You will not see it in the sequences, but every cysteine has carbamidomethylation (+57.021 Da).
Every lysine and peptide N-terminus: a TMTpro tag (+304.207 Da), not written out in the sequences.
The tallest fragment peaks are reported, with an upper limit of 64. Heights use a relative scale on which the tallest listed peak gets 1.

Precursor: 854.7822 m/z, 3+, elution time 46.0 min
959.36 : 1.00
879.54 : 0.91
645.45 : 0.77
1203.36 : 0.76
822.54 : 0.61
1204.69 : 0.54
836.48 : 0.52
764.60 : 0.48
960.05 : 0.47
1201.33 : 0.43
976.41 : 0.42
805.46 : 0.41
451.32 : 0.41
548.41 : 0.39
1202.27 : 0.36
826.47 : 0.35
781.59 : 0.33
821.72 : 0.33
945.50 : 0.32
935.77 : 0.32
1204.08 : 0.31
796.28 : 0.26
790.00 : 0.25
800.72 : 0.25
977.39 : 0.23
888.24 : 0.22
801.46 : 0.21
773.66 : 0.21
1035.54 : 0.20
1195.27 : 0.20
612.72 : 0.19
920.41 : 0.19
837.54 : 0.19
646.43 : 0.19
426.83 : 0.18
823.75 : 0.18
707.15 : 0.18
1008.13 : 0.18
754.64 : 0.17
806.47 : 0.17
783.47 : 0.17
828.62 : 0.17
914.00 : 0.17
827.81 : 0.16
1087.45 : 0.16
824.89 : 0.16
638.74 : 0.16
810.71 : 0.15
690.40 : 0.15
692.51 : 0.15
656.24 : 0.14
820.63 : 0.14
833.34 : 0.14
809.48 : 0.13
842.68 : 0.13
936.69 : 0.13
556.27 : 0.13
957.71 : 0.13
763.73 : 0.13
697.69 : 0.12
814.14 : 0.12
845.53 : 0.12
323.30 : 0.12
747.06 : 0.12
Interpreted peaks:
m/z 451.32: y1 +K
m/z 548.41: y2 +P
m/z 645.45: y3 +P
m/z 323.30: y3++
m/z 805.46: y4 +C
m/z 920.41: y5 +D
m/z 1035.54: y6 +D
m/z 426.83: b2++ +KD
m/z 556.27: b4++ +VC
m/z 707.15: b7++ +IST
m/z 764.60: b8++ +D
m/z 821.72: b9++ +D
m/z 879.54: b10++ +D
m/z 959.36: b11++ +C
m/z 1008.13: b12++ +P
m/z 646.43: y3 isotope
Call: KDVCISTDDDCPPK, 99%
Mods: only the fixed ones | Monoisotopic mass: 2561.3287 Da | Mass error: -1.5 ppm | Intensity explained: 34% | Bonds covered: 9 of 13 | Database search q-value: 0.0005 | Source protein: Formin-1 (FMN1, Q68DA7) | Taxon: Homo sapiens | Observed mass: 2561.325 Da | Order taken from the database: K1-D2, V3-C4, I5-T7

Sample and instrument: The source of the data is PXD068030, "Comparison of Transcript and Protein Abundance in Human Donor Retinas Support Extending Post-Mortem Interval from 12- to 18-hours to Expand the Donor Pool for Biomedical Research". The specimen is from Homo sapiens. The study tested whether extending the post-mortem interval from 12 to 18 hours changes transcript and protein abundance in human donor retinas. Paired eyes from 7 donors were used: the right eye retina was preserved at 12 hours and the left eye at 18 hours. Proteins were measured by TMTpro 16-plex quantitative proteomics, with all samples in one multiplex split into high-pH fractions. Experimental condition: material: retina (macular punch inferior to fovea); mixed in multiplex: post-mortem interval 12 h and 18 h, 7 donors; fraction: high pH fraction 25% acetonitrile. The digestion used trypsin. The mass spectrometer used was Orbitrap Eclipse, with CID as the fragmentation method. Fragment m/z values are accurate only to about 0.5.